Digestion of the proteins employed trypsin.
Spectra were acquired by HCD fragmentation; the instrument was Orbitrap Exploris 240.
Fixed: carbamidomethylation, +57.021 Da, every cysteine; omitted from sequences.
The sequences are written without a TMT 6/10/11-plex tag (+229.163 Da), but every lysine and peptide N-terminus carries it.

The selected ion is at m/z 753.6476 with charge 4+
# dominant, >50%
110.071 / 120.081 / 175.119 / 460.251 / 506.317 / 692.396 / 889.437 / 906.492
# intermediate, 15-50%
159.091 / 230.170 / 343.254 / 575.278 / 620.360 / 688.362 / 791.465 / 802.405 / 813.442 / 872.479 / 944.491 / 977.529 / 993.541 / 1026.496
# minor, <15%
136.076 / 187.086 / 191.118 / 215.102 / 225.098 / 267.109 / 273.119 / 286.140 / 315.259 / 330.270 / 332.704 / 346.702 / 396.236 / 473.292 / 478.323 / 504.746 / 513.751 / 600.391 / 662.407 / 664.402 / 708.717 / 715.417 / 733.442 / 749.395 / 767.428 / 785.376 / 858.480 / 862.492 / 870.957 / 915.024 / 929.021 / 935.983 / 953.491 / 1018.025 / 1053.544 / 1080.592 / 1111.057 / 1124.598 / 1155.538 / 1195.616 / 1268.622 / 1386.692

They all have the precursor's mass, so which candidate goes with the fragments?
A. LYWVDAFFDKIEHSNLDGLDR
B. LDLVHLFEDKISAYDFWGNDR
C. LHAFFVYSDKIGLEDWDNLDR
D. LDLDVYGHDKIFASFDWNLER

LYWVDAFFDKIEHSNLDGLDR, option A.

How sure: 99%
Fragment matches: [(175.119, "y1"), (460.251, "y4"), (575.278, "y5"), (688.362, "y6"), (802.405, "y7"), (889.437, "y8"), (1026.496, "y9"), (513.751, "y9++"), (1155.538, "y10"), (1268.622, "y11"), (813.442, "y12++"), (870.957, "y13++"), (944.491, "y14++"), (1018.025, "y15++"), (1053.544, "y16++"), (1111.057, "y17++"), (343.254, "b1"), (506.317, "b2"), (692.396, "b3"), (791.465, "b4"), (906.492, "b5"), (977.529, "b6"), (1124.598, "b7"), (1386.692, "b9"), (872.479, "b10++"), (929.021, "b11++"), (993.541, "b12++"), (273.119, "y2-NH3"), (785.376, "y7-NH3"), (504.746, "y9-H2O++"), (935.983, "y14-NH3++"), (315.259, "a1"), (478.323, "a2"), (664.402, "a3"), (749.395, "precursor-NH3++++"), (215.102, "int(VD)"), (225.098, "int(HS)"), (267.109, "int(EH)"), (286.140, "int(VDA)"), (473.292, "int(DK)"), (600.391, "int(KIE)"), (620.360, "int(FDK)"), (715.417, "int(DKIE)"), (733.442, "int(FDKI)"), (767.428, "int(FFDK)"), (110.071, "H immonium"), (120.081, "F immonium"), (136.076, "Y immonium"), (159.091, "W immonium"), (230.170, "intact tag")]